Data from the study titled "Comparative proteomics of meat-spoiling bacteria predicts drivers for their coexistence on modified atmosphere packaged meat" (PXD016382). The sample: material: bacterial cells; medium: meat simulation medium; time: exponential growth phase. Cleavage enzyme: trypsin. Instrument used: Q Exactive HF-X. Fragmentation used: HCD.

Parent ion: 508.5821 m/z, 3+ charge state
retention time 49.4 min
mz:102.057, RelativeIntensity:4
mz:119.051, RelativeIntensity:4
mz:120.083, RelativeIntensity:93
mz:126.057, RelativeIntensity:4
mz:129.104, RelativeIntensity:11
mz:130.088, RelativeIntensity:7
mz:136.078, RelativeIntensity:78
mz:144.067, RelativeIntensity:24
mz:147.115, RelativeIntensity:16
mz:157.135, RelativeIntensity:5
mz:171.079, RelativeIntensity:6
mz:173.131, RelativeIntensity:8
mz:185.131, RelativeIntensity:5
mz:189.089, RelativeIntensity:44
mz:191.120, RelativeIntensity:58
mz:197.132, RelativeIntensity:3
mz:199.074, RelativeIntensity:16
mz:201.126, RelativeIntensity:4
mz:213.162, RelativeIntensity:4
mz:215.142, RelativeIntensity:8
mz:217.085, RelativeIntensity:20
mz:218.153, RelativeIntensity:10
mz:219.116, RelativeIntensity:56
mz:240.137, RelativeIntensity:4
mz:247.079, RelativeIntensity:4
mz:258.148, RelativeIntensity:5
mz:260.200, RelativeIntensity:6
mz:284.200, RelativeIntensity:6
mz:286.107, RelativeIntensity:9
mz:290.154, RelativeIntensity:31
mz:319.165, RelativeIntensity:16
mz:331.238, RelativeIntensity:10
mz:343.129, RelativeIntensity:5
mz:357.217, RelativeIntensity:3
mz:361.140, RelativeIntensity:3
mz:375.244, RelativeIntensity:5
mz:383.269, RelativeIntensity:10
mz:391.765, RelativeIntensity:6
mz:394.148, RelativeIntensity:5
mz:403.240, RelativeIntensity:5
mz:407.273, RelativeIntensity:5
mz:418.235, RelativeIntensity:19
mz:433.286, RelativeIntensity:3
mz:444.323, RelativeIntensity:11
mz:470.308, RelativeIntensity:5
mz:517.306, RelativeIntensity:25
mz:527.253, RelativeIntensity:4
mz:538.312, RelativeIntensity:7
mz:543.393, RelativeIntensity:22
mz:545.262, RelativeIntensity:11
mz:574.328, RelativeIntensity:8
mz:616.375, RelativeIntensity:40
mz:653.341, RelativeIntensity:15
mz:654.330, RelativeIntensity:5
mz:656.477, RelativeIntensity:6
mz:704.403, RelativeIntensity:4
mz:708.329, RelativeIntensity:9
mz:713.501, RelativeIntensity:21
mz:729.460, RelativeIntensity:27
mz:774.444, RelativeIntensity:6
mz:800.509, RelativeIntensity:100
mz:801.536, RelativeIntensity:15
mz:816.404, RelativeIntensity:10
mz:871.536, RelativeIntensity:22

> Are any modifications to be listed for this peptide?
No.

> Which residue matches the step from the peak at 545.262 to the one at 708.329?
The two peaks differ by 163.067; this matches tyrosine (Y), residue mass 163.063.

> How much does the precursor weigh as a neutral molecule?
A neutral mass of 1522.724 Da follows from (m/z − 1.00728) × 3.

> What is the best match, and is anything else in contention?
KEASEYYDMFLK (confidence 0.99)

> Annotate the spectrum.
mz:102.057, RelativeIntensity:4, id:Imm-E
mz:119.051, RelativeIntensity:4, id:n/a
mz:120.083, RelativeIntensity:93, id:Imm-F
mz:126.057, RelativeIntensity:4, id:n/a
mz:129.104, RelativeIntensity:11, id:y1-H2O
mz:130.088, RelativeIntensity:7, id:y1-NH3
mz:136.078, RelativeIntensity:78, id:Imm-Y
mz:144.067, RelativeIntensity:24, id:n/a
mz:147.115, RelativeIntensity:16, id:y1
mz:157.135, RelativeIntensity:5, id:n/a
mz:171.079, RelativeIntensity:6, id:n/a
mz:173.131, RelativeIntensity:8, id:n/a
mz:185.131, RelativeIntensity:5, id:n/a
mz:189.089, RelativeIntensity:44, id:n/a
mz:191.120, RelativeIntensity:58, id:n/a
mz:197.132, RelativeIntensity:3, id:n/a
mz:199.074, RelativeIntensity:16, id:n/a
mz:201.126, RelativeIntensity:4, id:n/a
mz:213.162, RelativeIntensity:4, id:n/a
mz:215.142, RelativeIntensity:8, id:n/a
mz:217.085, RelativeIntensity:20, id:n/a
mz:218.153, RelativeIntensity:10, id:n/a
mz:219.116, RelativeIntensity:56, id:n/a
mz:240.137, RelativeIntensity:4, id:b2-H2O
mz:247.079, RelativeIntensity:4, id:n/a
mz:258.148, RelativeIntensity:5, id:b2
mz:260.200, RelativeIntensity:6, id:y2
mz:284.200, RelativeIntensity:6, id:n/a
mz:286.107, RelativeIntensity:9, id:n/a
mz:290.154, RelativeIntensity:31, id:n/a
mz:319.165, RelativeIntensity:16, id:n/a
mz:331.238, RelativeIntensity:10, id:n/a
mz:343.129, RelativeIntensity:5, id:n/a
mz:357.217, RelativeIntensity:3, id:n/a
mz:361.140, RelativeIntensity:3, id:n/a
mz:375.244, RelativeIntensity:5, id:n/a
mz:383.269, RelativeIntensity:10, id:n/a
mz:391.765, RelativeIntensity:6, id:n/a
mz:394.148, RelativeIntensity:5, id:internal-DMF
mz:403.240, RelativeIntensity:5, id:n/a
mz:407.273, RelativeIntensity:5, id:y3
mz:418.235, RelativeIntensity:19, id:n/a
mz:433.286, RelativeIntensity:3, id:n/a
mz:444.323, RelativeIntensity:11, id:n/a
mz:470.308, RelativeIntensity:5, id:n/a
mz:517.306, RelativeIntensity:25, id:n/a
mz:527.253, RelativeIntensity:4, id:b5-H2O
mz:538.312, RelativeIntensity:7, id:y4
mz:543.393, RelativeIntensity:22, id:n/a
mz:545.262, RelativeIntensity:11, id:b5
mz:574.328, RelativeIntensity:8, id:n/a
mz:616.375, RelativeIntensity:40, id:n/a
mz:653.341, RelativeIntensity:15, id:y5
mz:654.330, RelativeIntensity:5, id:n/a
mz:656.477, RelativeIntensity:6, id:n/a
mz:704.403, RelativeIntensity:4, id:n/a
mz:708.329, RelativeIntensity:9, id:b6
mz:713.501, RelativeIntensity:21, id:n/a
mz:729.460, RelativeIntensity:27, id:n/a
mz:774.444, RelativeIntensity:6, id:n/a
mz:800.509, RelativeIntensity:100, id:n/a
mz:801.536, RelativeIntensity:15, id:n/a
mz:816.404, RelativeIntensity:10, id:y6
mz:871.536, RelativeIntensity:22, id:n/a
Likely also present: DTSGIVLLAK, charge 2, m/z 508.81; its peaks: 217.085 -> b2, 218.153 -> y2, 331.238 -> y3, 361.140 -> b4, 444.323 -> y4, 543.393 -> y5, 656.477 -> y6, 713.501 -> y7